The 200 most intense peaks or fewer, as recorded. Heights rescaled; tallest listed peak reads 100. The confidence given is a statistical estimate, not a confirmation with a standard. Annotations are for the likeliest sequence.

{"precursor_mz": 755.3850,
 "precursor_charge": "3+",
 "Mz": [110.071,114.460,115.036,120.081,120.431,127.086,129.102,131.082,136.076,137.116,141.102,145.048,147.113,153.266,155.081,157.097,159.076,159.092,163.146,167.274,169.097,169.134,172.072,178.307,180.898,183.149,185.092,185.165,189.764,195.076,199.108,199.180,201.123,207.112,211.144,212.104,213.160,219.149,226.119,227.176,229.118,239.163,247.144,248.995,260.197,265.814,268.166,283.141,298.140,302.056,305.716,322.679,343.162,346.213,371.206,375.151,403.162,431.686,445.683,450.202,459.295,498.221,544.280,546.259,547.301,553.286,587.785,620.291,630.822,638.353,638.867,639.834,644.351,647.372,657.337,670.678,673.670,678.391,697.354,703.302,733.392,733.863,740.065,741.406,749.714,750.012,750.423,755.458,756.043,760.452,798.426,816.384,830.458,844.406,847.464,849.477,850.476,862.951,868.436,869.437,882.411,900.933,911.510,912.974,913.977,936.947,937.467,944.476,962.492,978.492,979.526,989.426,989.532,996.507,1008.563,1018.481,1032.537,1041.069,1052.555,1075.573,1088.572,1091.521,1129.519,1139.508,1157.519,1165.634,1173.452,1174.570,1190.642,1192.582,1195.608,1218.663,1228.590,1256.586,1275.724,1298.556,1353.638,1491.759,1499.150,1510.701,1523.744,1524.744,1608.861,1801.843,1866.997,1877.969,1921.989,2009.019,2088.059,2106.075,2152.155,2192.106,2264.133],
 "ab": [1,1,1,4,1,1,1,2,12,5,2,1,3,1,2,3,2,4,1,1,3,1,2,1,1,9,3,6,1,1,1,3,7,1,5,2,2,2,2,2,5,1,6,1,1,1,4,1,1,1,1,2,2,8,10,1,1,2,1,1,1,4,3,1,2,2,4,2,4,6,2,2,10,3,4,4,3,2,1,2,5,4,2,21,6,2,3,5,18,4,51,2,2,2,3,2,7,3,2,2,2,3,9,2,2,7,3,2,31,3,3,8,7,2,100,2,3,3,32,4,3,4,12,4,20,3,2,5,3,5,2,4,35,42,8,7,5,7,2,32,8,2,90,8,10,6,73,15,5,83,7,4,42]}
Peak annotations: y5 = 547.301, y6 = 644.351, y6^2 = 322.679, y7 = 741.406, y7^2 = 371.206, y8 = 798.426, y9 = 911.510, y10 = 1008.563, y13 = 1275.724, y18^2 = 912.974, y19 = 1921.989, y20 = 2009.019, y21 = 2106.075, b2 = 159.076, b4 = 343.162, b10 = 989.426, b12 = 1157.519, b13 = 1256.586, b14 = 1353.638, b16 = 1523.744, y20-NH3^2 = 996.507, y21-H2O = 2088.059, b12-H2O = 1139.508, a2 = 131.082, a12 = 1129.519, a13 = 1228.590, prec-NH3^3 = 749.714, prec = 2264.133, internal GP-CO = 127.086, internal PA-CO = 141.102, internal GP = 155.081, internal SP-CO = 157.097, internal PA = 169.097, internal PI-CO = 183.149, internal SP = 185.092, internal PT = 199.108, internal PI = 211.144, internal PAG = 226.119, internal VPA = 268.166, imm. F = 120.081, b16 iso1 = 1524.744
Plausible peptides: {"ASPSPTDPVVPAVPIGPPPAGFR with a calcium ion in place of two protons (+37.947 Da); the site is not settled": "90%"}
Taxon: Homo sapiens
Observed mass: 2263.133 Da

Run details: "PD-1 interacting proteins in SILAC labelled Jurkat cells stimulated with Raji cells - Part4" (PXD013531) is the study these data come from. Biological source: Homo sapiens. Experimental condition: strain: Jurkat T cells with heavy-labelled Raji B cells; material: PD-1-OST affinity-purified complexes from cell lysate; extract: Strep-Tactin affinity purification. Digestion of the proteins employed trypsin. Data acquired on Orbitrap Fusion Lumos. Multiply charged fragments may be listed at their singly charged m/z, since the data were charge-deconvoluted.